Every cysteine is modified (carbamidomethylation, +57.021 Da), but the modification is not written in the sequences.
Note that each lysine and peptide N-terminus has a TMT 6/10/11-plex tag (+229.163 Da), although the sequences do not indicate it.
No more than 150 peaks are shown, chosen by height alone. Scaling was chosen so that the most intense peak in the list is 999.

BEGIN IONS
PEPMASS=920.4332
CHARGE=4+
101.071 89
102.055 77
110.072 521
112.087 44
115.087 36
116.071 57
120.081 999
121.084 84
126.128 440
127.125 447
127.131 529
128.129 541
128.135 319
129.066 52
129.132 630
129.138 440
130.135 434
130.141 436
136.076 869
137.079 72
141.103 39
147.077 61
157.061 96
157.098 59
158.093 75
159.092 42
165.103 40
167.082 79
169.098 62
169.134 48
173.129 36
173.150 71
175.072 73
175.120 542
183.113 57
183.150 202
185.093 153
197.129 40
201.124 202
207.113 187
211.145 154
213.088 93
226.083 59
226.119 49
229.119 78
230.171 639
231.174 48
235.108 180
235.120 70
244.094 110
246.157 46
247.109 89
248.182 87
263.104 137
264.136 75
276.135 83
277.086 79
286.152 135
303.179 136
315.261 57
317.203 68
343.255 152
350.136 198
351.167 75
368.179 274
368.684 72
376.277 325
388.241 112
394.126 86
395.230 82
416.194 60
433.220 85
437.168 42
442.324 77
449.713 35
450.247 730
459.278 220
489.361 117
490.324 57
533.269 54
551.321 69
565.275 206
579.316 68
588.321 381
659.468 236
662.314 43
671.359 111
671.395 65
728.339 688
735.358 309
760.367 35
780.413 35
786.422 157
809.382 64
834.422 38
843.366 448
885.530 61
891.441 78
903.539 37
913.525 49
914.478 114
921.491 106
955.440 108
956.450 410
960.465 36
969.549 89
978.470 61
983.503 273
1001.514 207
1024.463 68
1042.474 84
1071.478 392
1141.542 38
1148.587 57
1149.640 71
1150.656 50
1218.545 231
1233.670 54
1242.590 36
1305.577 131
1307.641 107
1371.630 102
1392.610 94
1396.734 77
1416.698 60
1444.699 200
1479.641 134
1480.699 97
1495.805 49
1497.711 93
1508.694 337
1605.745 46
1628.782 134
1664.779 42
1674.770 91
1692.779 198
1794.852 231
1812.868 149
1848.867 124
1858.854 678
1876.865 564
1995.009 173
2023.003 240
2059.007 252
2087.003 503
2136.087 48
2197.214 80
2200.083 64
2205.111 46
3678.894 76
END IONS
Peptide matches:
* SAAEM(ox)YGSVTEHPSPSPLLSSSFDLDYDFQR - almost certain
Formula: C159[13C]4H241N38[15N]O56S | Theoretical neutral mass: 3677.7035 Da | Precursor mass error: +0.1 ppm | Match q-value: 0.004 | Protein: Heterogeneous nuclear ribonucleoproteins C1/C2 (HNRNPC, P07910) | Species: Homo sapiens | Precursor neutral mass: 3677.704 Da | Order not fixed by the main ion series: Y6-G7, P15-S16, P17-L18
Identified fragments:
- 101.071: imm Q
- 102.055: imm E
- 110.072: imm H
- 112.087: imm R-NH3
- 120.081: imm F
- 121.084: imm F iso1
- 126.128: reporter ion
- 127.125: reporter ion
- 127.131: reporter ion
- 128.129: reporter ion
- 128.135: reporter ion
- 129.132: reporter ion
- 129.138: reporter ion
- 130.135: reporter ion
- 130.141: reporter ion
- 136.076: imm Y
- 137.079: imm Y iso1
- 147.077: int. SS-CO
- 157.061: int. SS-H2O
- 157.098: int. PS-CO
- 158.093: y1-NH3
- 167.082: int. PS-H2O
- 173.129: int. VT-CO
- 175.072: int. SS
- 175.120: y1
- 183.113: int. VT-H2O
- 183.150: int. PL-CO
- 185.093: int. PS
- 201.124: int. VT
- 207.113: int. SF-CO
- 211.145: int. PL
- 229.119: int. DL
- 230.171: tag ion
- 231.174: tag ion iso1
- 235.108: int. SF
- 235.120: int. HP
- 263.104: int. FD
- 276.135: int. FQ
- 277.086: int. EM(ox)
- 286.152: y2-NH3
- 303.179: y2
- 317.203: b1
- 350.136: int. SFD
- 388.241: b2
- 394.126: int. DYD
- 395.230: int. PSPL
- 433.220: y3-NH3
- 437.168: int. SSFD
- 450.247: y3
- 459.278: b3
- 565.275: y4
- 579.316: int. PSPSPL
- 588.321: b4
- 671.359: b5-CH4SO
- 728.339: y5
- 735.358: b5
- 834.422: b6-CH4SO
- 843.366: y6
- 891.441: b7-CH4SO
- 955.440: b7
- 956.450: y7
- 978.470: b8-CH4SO
- 1024.463: b8-H2O
- 1042.474: b8
- 1071.478: y8
- 1141.542: b9
- 1218.545: y9
- 1242.590: b10
- 1305.577: y10
- 1307.641: b11-CH4SO
- 1371.630: b11
- 1392.610: y11
- 1444.699: b12-CH4SO
- 1479.641: y12
- 1480.699: a12
- 1508.694: b12
- 1605.745: b13
- 1628.782: b14-CH4SO
- 1664.779: a14
- 1674.770: b14-H2O
- 1692.779: b14
- 1812.868: b16-CH4SO
- 1848.867: a16
- 1858.854: b16-H2O
- 1876.865: b16
- 2023.003: b18-CH4SO
- 2059.007: a18
- 2087.003: b18
- 2136.087: b19-CH4SO
- 2200.083: b19

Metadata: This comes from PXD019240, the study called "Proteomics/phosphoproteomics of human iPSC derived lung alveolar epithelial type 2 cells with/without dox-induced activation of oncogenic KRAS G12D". Origin (species): Homo sapiens. Conditions of this sample: strain: iPSC line with NKX2-1 GFP and SFTPC tdTomato reporters; material: iPSC-derived alveolar epithelial type 2 cells; genotype: doxycycline-inducible KRAS G12D in AAVS1; extract: whole proteome; tmt mix: doxycycline vs vehicle. The proteins underwent trypsin digestion. Acquisition was done on Q Exactive HF-X. The software merged each recognised isotope cluster into one peak at charge 1.